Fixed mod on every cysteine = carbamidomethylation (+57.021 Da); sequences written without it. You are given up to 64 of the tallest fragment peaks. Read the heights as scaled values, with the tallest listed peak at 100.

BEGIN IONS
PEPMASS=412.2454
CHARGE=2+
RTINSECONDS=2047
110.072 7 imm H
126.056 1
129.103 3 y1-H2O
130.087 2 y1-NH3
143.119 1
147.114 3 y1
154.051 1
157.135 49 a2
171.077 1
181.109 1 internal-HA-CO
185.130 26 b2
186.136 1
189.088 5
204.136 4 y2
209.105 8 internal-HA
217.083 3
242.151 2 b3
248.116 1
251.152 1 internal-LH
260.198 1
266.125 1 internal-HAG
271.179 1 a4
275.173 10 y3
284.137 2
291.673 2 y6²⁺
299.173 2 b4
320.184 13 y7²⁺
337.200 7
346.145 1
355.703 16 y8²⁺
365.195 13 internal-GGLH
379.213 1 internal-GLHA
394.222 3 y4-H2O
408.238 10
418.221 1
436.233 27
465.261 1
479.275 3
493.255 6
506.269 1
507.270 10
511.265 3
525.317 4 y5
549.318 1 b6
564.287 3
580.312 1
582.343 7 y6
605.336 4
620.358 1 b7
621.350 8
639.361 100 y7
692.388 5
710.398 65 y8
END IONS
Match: LAGGLHAGK
Certainty: very strong
Mods: none
Molecular formula: C36H62N12O10
Calculated monoisotopic mass: 822.4712 Da
Matched intensity: 76%
Bond coverage: 7 of 8
Protein match: Interleukin-36 receptor antagonist protein (IL36RN, Q9UBH0)
Taxon: Homo sapiens
Observed mass: 822.476 Da
Order taken from the database: L5-H6

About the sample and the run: The specimen is from Homo sapiens. MS/MS fragmentation: HCD.